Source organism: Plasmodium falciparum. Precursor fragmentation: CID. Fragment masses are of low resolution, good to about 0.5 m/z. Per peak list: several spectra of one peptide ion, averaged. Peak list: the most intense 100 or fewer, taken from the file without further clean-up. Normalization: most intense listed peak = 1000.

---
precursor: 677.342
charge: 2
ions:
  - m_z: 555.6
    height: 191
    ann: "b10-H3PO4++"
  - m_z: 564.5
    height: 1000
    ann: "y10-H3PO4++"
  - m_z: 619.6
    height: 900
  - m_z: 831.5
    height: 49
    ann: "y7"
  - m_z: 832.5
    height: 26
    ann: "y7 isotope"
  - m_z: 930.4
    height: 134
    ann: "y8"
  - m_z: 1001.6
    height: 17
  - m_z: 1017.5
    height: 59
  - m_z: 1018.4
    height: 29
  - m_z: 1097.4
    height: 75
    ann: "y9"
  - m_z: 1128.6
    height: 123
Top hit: KKS(+79.97)VLNNVEDK [0.99]
Mods: phosphorylation on S3
Elemental formula: C54H97N16O22P
Theoretical neutral mass: 1352.6701 Da
Bonds covered: 3 of 10